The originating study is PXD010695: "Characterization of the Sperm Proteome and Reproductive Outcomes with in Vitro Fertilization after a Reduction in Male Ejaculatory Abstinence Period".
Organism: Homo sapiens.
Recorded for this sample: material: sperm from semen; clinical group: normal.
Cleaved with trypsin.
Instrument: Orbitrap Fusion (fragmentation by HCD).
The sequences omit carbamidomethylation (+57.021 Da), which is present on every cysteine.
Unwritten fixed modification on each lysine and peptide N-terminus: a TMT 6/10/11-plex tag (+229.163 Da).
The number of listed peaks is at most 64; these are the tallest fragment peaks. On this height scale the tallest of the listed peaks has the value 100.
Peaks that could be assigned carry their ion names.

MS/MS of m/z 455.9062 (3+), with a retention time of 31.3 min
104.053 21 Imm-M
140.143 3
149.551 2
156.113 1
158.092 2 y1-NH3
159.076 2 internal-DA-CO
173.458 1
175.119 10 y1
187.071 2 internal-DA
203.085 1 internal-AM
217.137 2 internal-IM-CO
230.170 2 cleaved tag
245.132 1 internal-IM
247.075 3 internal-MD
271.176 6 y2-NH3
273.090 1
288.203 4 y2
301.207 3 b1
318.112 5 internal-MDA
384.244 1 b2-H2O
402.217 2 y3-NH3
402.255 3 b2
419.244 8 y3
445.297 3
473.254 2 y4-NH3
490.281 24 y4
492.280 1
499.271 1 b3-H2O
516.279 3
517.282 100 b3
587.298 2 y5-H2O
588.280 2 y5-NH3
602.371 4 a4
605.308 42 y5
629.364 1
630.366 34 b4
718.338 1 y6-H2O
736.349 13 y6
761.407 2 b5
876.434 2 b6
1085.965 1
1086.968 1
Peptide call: ATDIMDAMLR
How sure: very high
Modifications: only the fixed ones
Chemical formula: C54[13C]4H101N14[15N]O18S2
Calculated mass: 1364.6995 Da
Precursor mass error: -2.0 ppm
Matched intensity: 94%
Protein: A-kinase anchor protein 3 (AKAP3, O75969)
Location: 370-379
Organism: Homo sapiens
Observed mass: 1364.697 Da